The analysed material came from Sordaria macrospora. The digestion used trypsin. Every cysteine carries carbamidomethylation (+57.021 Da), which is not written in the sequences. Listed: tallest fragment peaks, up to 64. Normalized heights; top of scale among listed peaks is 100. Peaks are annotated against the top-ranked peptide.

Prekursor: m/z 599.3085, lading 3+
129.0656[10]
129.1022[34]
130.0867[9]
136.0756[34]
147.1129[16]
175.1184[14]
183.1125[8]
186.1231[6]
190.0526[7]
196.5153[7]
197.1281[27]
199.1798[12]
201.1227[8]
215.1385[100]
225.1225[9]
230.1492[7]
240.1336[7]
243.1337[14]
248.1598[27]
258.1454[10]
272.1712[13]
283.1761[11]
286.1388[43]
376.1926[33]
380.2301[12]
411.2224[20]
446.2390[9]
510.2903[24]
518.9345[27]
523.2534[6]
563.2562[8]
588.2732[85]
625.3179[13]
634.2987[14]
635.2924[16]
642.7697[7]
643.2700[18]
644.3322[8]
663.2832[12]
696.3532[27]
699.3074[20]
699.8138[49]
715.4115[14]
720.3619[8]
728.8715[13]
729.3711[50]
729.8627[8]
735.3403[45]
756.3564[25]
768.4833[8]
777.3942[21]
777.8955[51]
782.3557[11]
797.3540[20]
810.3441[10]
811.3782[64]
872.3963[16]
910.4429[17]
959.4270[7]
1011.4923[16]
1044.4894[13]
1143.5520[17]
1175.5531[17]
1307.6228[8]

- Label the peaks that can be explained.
  215.1385 a2, 811.3782 y7, 286.1388 internal VDA, 136.0756 imm. Y, 129.1022 y1-H2O, 696.3532 y6, 248.1598 y2, 510.2903 y4, 777.3942 y14(2+), 411.2224 y3, 910.4429 y8, 1011.4923 y9, 147.1129 y1, 243.1337 b2, 728.8715 y13(2+), 625.3179 y5, 380.2301 internal PPGK, 283.1761 internal PGK, 130.0867 y1-NH3, 446.2390 internal PGKY, 225.1225 b2-H2O, 720.3619 y13-NH3(2+), 230.1492 y2-H2O

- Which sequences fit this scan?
  EIPPGKYTVDADVYTK 99%

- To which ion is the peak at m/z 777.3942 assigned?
  m/z 777.3942 represents y14(2+), namely the last 14 residues (PPGKYTVDADVYTK), charge 2+.

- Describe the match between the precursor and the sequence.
  We calculate m/z 599.3086, so the error is -0.2 ppm.